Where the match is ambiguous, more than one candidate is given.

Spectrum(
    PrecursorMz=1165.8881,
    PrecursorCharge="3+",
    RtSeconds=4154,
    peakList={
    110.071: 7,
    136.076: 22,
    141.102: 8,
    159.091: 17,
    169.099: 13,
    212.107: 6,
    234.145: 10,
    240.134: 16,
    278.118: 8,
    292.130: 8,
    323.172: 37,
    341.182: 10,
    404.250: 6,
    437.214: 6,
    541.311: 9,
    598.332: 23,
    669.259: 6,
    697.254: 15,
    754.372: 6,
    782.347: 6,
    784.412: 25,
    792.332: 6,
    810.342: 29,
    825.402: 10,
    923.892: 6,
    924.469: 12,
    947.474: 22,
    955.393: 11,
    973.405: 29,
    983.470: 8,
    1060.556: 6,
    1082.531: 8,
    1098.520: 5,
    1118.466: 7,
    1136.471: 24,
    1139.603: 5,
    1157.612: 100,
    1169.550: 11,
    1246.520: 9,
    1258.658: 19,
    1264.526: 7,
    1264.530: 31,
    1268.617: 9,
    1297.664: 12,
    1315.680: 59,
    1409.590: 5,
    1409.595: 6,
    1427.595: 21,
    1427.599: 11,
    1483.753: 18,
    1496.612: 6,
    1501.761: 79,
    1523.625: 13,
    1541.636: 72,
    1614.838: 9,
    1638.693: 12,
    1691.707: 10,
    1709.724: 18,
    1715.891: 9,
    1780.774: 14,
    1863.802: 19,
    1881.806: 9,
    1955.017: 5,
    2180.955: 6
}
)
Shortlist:
1) EEDWHLYYQYNPAATIWGTPLYWGHAVSK: 0.99
Modifications: none; Monoisotopic mass: 3494.6360 Da; Error: +1.8 ppm; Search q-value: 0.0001
Explained peaks: 234.145 y2; 404.250 y4; 541.311 y5; 598.332 y6; 784.412 y7; 947.474 y8; 1060.556 y9; 1157.612 y10; 1258.658 y11; 1315.680 y12; 1501.761 y13; 1614.838 y14; 1715.891 y15; 1955.017 y18; 697.254 b5; 810.342 b6; 973.405 b7; 1136.471 b8; 1264.526 b9; 1427.595 b10; 1541.636 b11; 1638.693 b12; 1709.724 b13; 1780.774 b14; 1881.806 b15; 2180.955 b17; 1139.603 y10-H2O; 1297.664 y12-H2O; 1483.753 y13-H2O; 792.332 b6-H2O; 955.393 b7-H2O; 1118.466 b8-H2O; 1246.520 b9-H2O; 1409.590 b10-H2O; 1523.625 b11-H2O; 1691.707 b13-H2O; 1863.802 b15-H2O; 669.259 a5; 782.347 a6; 141.102 internal PA-CO; 169.099 internal PA; 240.134 internal PAA; 292.130 internal YQ; 341.182 internal PAAT; 754.372 internal PLYWGH; 110.071 Imm-H; 136.076 Imm-Y; 159.091 Imm-W

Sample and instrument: The protein sample was treated with trypsin for digestion.